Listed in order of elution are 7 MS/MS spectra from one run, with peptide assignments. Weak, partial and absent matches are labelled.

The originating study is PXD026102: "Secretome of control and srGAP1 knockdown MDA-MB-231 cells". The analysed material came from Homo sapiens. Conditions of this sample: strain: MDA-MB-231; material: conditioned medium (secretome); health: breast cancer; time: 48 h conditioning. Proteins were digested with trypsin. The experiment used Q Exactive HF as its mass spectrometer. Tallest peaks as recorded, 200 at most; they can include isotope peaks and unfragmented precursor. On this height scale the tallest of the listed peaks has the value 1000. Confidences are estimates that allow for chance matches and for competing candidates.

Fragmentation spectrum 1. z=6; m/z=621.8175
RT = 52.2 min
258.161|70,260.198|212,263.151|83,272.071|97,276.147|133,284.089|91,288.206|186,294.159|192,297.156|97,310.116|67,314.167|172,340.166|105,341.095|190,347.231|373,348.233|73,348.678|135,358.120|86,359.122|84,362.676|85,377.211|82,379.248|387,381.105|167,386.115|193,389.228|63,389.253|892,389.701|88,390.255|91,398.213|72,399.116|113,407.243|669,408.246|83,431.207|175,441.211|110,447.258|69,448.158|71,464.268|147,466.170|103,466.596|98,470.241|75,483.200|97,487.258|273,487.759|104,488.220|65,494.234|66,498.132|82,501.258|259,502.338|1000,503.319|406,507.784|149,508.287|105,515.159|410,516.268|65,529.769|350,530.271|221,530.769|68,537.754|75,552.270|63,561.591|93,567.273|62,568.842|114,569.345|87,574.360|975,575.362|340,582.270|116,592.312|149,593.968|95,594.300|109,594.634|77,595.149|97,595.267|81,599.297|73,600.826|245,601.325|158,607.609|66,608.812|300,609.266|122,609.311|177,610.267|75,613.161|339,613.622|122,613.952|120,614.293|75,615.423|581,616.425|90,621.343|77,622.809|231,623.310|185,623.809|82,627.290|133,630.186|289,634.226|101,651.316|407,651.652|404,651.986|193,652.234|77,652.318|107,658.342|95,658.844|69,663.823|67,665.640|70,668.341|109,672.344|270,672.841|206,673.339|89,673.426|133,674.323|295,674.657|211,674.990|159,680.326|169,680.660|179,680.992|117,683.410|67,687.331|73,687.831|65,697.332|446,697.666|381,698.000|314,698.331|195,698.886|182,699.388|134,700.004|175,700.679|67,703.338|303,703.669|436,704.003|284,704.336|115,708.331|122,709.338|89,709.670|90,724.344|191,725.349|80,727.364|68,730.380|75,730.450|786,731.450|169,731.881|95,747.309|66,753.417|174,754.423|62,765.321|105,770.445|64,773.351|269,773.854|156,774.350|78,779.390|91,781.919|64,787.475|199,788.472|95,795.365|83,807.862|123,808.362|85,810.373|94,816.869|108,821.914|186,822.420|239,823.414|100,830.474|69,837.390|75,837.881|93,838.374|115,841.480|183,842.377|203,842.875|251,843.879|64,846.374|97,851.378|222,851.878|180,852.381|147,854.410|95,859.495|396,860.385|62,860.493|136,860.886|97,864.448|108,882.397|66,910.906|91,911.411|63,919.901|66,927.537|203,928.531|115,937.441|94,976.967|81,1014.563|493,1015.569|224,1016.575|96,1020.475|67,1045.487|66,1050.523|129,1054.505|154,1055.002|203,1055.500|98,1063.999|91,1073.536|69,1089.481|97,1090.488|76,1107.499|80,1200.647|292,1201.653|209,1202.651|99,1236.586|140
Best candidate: no reliable match

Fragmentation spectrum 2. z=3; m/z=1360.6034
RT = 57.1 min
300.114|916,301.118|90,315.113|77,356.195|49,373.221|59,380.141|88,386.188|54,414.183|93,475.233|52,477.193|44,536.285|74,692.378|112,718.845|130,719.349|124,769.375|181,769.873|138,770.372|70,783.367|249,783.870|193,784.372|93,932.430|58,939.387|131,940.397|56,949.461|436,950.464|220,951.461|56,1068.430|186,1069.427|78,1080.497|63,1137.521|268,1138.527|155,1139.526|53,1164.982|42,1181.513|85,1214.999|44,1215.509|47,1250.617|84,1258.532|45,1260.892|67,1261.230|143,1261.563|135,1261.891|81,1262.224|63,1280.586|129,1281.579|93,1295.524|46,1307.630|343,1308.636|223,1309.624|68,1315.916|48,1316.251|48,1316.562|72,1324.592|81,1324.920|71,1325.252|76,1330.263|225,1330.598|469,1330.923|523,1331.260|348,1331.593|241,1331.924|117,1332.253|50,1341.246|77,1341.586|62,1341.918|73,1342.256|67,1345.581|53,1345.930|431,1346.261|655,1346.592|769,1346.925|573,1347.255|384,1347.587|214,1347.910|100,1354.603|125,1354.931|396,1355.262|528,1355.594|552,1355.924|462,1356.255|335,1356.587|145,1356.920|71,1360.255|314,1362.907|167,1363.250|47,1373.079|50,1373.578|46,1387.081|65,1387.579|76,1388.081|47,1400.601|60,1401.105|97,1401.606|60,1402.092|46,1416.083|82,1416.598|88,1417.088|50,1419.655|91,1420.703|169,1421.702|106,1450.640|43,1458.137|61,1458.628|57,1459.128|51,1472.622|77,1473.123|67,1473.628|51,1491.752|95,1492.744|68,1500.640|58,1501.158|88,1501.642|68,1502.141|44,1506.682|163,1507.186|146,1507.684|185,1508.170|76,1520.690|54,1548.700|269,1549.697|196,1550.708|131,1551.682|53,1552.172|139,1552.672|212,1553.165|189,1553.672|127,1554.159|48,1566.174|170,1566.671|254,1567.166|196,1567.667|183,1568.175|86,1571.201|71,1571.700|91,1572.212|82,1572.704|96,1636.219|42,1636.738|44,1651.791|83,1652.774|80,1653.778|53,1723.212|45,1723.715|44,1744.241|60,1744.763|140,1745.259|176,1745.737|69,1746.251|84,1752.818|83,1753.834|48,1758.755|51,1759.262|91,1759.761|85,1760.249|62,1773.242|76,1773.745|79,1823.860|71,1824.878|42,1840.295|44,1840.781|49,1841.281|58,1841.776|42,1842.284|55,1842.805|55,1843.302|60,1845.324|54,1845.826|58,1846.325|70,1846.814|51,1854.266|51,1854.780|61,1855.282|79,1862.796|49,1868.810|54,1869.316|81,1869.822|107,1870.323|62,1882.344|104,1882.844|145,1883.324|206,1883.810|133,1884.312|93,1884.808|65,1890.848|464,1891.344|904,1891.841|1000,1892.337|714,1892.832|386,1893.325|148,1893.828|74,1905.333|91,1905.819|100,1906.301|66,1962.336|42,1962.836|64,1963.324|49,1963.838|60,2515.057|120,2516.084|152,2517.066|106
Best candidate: C(+39.99)RPPVGC(+57.02)EELVREPGC(+57.02)GC(+57.02)C(+57.02)ATC(+57.02)ALGLGMPC(+57.02)GVYTPR, 75%
Assigned peaks: 300.11: b(2), 301.12: b(2) isotope, 315.11: int. PGC(+57.02), 356.20: y(3)-NH3, 373.22: y(3), 380.14: b(3)-NH3, 414.18: int. PVGC(+57.02), 475.23: y(8)++, 477.19: b(4)-NH3, 536.29: y(4), 692.38: y(6), 718.85: b(12)++, 719.35: b(12)++ isotope, 783.37: b(13)++, 783.87: b(13)++ isotope, 784.37: b(13)++ 2nd isotope, 932.43: y(8)-NH3, 939.39: b(8), 940.40: b(8) isotope, 949.46: y(8), 950.46: y(8) isotope, 951.46: y(8) 2nd isotope, 1068.43: b(9), 1069.43: b(9) isotope, 1080.50: y(9), 1137.52: y(10), 1138.53: y(10) isotope, 1139.53: y(10) 2nd isotope, 1181.51: b(10), 1215.00: b(21)++, 1215.51: b(21)++ isotope, 1250.62: y(11), 1260.89: y(34)+++, 1261.23: y(34)+++ isotope, 1261.56: y(34)+++ 2nd isotope, 1261.89: y(34)+++ 3rd isotope, 1280.59: b(11), 1281.58: b(11) isotope, 1307.63: y(12), 1308.64: y(12) isotope, 1354.60: parent-H2O+++, 1354.93: parent-NH3+++, 1355.26: parent-NH3+++ isotope, 1355.59: parent-NH3+++ 2nd isotope, 1355.92: parent-NH3+++ 3rd isotope, 1387.08: b(24)++, 1387.58: b(24)++ isotope, 1388.08: b(24)++ 2nd isotope, 1400.60: y(25)++, 1401.11: y(25)++ isotope, 1401.61: y(25)++ 2nd isotope, 1419.66: b(12)-NH3, 1420.70: y(13), 1421.70: y(13) isotope, 1491.75: y(14), 1492.74: y(14) isotope, 1500.64: b(27)++, 1506.68: y(27)++, 1507.19: y(27)++ isotope, 1507.68: y(27)++ 2nd isotope, 1548.70: b(13)-NH3, 1549.70: b(13)-NH3 isotope, 1550.71: b(13)-NH3 2nd isotope, 1566.17: b(28)++, 1566.67: b(28)++ isotope, 1567.17: b(28)++ 2nd isotope, 1567.67: b(28)++ 3rd isotope, 1571.20: y(28)++, 1571.70: y(28)++ isotope, 1572.21: y(28)++ 2nd isotope, 1572.70: y(28)++ 3rd isotope, 1651.79: y(15), 1723.21: b(31)++, 1723.72: b(31)++ isotope, 1744.24: y(31)++, 1752.82: y(16), 1753.83: y(16) isotope, 1823.86: y(17), 1824.88: y(17) isotope, 1854.27: b(33)++, 1854.78: b(33)++ isotope, 1855.28: b(33)++ 2nd isotope, 1862.80: b(16)-NH3, 1882.34: y(34)-NH3++, 1882.84: y(34)-NH3++ isotope, 1890.85: y(34)++, 1891.34: y(34)++ isotope, 1891.84: y(34)++ 2nd isotope, 1892.34: y(34)++ 3rd isotope, 2515.06: y(23)

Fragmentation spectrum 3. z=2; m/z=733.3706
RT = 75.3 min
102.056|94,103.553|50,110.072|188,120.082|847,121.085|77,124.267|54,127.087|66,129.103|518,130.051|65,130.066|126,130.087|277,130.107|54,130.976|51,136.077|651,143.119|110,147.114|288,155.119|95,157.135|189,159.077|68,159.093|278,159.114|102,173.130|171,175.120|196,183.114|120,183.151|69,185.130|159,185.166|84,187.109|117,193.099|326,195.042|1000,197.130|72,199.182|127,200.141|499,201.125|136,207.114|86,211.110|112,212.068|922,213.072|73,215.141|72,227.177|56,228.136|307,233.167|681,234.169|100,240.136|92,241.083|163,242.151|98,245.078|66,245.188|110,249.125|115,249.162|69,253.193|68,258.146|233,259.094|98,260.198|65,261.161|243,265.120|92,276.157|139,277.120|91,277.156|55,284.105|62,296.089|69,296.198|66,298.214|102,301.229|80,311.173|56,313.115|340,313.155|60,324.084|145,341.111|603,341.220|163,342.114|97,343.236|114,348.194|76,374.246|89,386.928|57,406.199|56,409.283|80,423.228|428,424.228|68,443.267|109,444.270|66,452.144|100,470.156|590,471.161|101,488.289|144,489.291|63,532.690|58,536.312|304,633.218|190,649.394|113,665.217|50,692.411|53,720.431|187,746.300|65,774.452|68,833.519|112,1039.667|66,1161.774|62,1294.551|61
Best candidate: N(-17.03)NEEYLALIFEK, 35%; alternatively NN(-17.03)EEYLALIFEK, 35%
Assigned peaks, taking the likeliest candidate: 102.06: imm(E), 120.08: imm(F), 121.09: imm(F) isotope, 129.10: y(1)-H2O, 130.09: y(1)-NH3, 136.08: imm(Y), 147.11: y(1), 157.14: int. LA-CO, 185.13: int. LA, 195.04: b(2)-NH3, 199.18: int. LI-CO, 212.07: b(2), 213.07: b(2) isotope, 227.18: int. LI, 233.17: int. IF-CO, 234.17: int. IF-CO isotope, 241.08: int. EE-H2O, 249.13: int. FE-CO, 249.16: int. YL-CO, 258.15: y(2)-H2O, 259.09: int. EE, 261.16: int. IF, 276.16: y(2), 277.12: int. FE, 277.16: int. YL, 298.21: int. LAL, 313.12: a(3), 324.08: b(3)-NH3, 341.11: b(3), 342.11: b(3) isotope, 348.19: int. YLA, 374.25: int. LIF, 406.20: y(3)-NH3, 423.23: y(3), 424.23: y(3) isotope, 452.14: b(4)-H2O, 470.16: b(4), 471.16: b(4) isotope, 536.31: y(4), 633.22: b(5), 649.39: y(5), 720.43: y(6), 746.30: b(6), 833.52: y(7)

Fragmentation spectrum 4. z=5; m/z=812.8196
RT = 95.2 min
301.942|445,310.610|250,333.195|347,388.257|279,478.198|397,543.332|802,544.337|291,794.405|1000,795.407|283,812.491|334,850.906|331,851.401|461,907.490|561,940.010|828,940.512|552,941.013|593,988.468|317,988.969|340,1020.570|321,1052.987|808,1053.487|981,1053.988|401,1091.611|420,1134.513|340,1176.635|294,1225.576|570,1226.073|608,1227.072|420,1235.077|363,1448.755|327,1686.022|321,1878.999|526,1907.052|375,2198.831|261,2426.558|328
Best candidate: LMEDLDRNKDQEVNFQEYVTFLGALALIYNEALK(+57.02), 20%; alternatively LMEDLDRNKDQEVNFQEYVTFLGALALIYNE(+57.02)ALK, 15%
Assigned peaks, taking the likeliest candidate: 388.26: y(3), 794.41: y(6), 795.41: y(6) isotope, 850.91: b(14)++, 851.40: b(14)++ isotope, 907.49: y(7), 988.47: b(16)++, 988.97: b(16)++ isotope, 1020.57: y(8), 1052.99: b(17)++, 1053.49: b(17)++ isotope, 1053.99: b(17)++ 2nd isotope, 1091.61: y(9), 1134.51: b(18)++, 1225.58: b(20)-H2O++, 1226.07: b(20)-H2O++ isotope

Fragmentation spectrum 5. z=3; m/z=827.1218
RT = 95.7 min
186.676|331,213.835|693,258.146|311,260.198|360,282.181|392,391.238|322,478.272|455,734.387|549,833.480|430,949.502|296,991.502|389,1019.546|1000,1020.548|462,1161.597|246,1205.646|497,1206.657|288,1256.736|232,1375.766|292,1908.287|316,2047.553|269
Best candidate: (+57.02)-LKGYTNWAIGLSVADLIESMLK, 35%; alternatively LK(+57.02)GYTNWAIGLSVADLIESMLK, 5%
Assigned peaks, taking the likeliest candidate: 258.15: int. GLS, 260.20: y(2), 282.18: b(2)-NH3, 391.24: y(3), 478.27: y(4), 734.39: b(6), 833.48: y(7), 991.50: b(8), 1019.55: y(9), 1020.55: y(9) isotope, 1161.60: b(10), 1205.65: y(11), 1206.66: y(11) isotope, 1375.77: y(13)

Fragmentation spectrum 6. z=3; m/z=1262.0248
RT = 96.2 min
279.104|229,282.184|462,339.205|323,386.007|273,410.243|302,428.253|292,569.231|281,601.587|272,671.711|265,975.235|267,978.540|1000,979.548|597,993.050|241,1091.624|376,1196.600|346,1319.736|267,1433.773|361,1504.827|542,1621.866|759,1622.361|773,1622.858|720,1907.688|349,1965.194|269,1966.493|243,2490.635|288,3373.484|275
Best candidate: LSVVAAPPVGSIGEC(+57.02)SVISTIQLADQVLPHLLEVDR at M+1, 60%
Assigned peaks: 282.18: b(3)-H2O, 339.21: int. VAAP, 978.54: y(8), 979.55: y(8) isotope, 1091.62: b(12), 1433.77: y(12), 1504.83: y(13), 1621.87: y(30)++, 1622.36: y(30)++ isotope, 1622.86: y(30)++ 2nd isotope

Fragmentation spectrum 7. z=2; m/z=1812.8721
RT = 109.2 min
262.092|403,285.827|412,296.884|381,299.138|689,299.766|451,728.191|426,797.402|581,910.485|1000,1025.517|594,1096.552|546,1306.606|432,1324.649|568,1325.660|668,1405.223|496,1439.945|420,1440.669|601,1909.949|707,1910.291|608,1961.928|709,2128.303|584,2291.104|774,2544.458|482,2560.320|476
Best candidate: MNPNSPSITYDISQLFDFIDDLADLSC(+57.02)LVYR at M+2, 20%; alternatively MNPNSPSITYDISQ(+0.98)LFDFIDDLADLSC(+57.02)LVYR at M+1, 20%; alternatively MNPN(+0.98)SPSITYDISQLFDFIDDLADLSC(+57.02)LVYR at M+1, 10%; alternatively MN(+0.98)PNSPSITYDISQLFDFIDDLADLSC(+57.02)LVYR at M+1, 5%
Assigned peaks, taking the likeliest candidate: 299.14: int. PNS, 797.40: y(6), 910.49: y(7), 1025.52: y(8), 1096.55: y(9), 1324.65: y(11), 1325.66: y(11) isotope, 1961.93: y(16)